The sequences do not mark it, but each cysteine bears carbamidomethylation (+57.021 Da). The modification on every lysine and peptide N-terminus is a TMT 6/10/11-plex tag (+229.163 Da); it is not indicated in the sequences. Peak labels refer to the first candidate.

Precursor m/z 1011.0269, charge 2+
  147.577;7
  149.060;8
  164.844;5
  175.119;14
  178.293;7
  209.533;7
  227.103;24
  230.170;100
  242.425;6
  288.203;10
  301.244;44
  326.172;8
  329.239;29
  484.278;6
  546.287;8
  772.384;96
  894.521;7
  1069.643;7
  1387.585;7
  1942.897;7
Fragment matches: {"175.119": "y1 +R", "288.203": "y2 +I", "546.287": "y4 +EE", "772.384": "y6 +PE", "329.239": "b1 +V", "301.244": "a1", "227.103": "internal-PE", "326.172": "internal-PEV", "230.170": "whole tag"}
Likeliest peptide: VPAPEVASGPDPEEEIR
Posterior probability: 90%
Calculated monoisotopic mass: 2020.0316 Da
Backbone bonds with an ion: 5 of 16
Observed mass: 2020.039 Da

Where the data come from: The sample comes from Mus musculus. Sample details: material: spinal cord, Triton X-100 insoluble fraction; extract: 0.5% Triton X-100 insoluble fraction. Proteolysis: trypsin. The spectra were recorded on Orbitrap Fusion Lumos.